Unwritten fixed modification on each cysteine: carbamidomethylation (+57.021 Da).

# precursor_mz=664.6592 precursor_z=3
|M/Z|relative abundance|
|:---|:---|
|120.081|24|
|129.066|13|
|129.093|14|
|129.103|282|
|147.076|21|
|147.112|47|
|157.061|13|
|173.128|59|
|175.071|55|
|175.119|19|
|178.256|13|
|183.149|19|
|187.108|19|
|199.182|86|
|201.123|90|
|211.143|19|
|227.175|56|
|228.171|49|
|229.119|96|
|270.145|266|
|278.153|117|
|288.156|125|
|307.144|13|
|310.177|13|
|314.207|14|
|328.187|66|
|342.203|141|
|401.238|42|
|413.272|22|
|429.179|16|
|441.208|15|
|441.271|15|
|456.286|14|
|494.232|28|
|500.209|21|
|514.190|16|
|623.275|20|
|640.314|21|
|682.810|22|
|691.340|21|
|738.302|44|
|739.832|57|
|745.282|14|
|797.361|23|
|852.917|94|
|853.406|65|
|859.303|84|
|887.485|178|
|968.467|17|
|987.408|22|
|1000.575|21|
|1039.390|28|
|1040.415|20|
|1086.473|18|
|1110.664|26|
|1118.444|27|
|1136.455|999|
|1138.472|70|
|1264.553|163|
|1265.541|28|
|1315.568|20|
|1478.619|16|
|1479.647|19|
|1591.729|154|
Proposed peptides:
  SSIILDVKPWDDETDMK, 50%
  SSILLDVKPWDDETDMK, 50%
Labelled peaks (best match):
m/z 147.112: y1
m/z 278.153: y2
m/z 494.232: y4
m/z 623.275: y5
m/z 738.302: y6
m/z 1039.390: y8
m/z 1136.455: y9
m/z 1264.553: y10
m/z 1478.619: y12
m/z 739.832: y12^2
m/z 1591.729: y13
m/z 852.917: y14^2
m/z 175.071: b2
m/z 288.156: b3
m/z 401.238: b4
m/z 129.103: y1-18
m/z 1118.444: y9-18
m/z 157.061: b2-18
m/z 270.145: b3-18
m/z 147.076: a2
m/z 173.128: SI-28 internal
m/z 199.182: II-28 internal
m/z 201.123: SI internal
m/z 227.175: II internal
m/z 228.171: VK internal
m/z 229.119: LD internal
m/z 314.207: SII internal
m/z 328.187: LDV internal
m/z 342.203: ILD internal
m/z 441.271: ILDV internal
m/z 514.190: PWDD internal

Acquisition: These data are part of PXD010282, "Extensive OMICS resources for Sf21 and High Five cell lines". Species in the dataset: Spodoptera frugiperda and Trichoplusia ni. The sample: strain: High Five; material: cells; extract: tryptic peptides, high pH reversed-phase prefractionated; method: MaxQuant Andromeda peak list, HCD FTMS. The peptides come from proteins digested with trypsin. Fragment peaks have been charge-reduced to 1+ wherever their charge could be determined.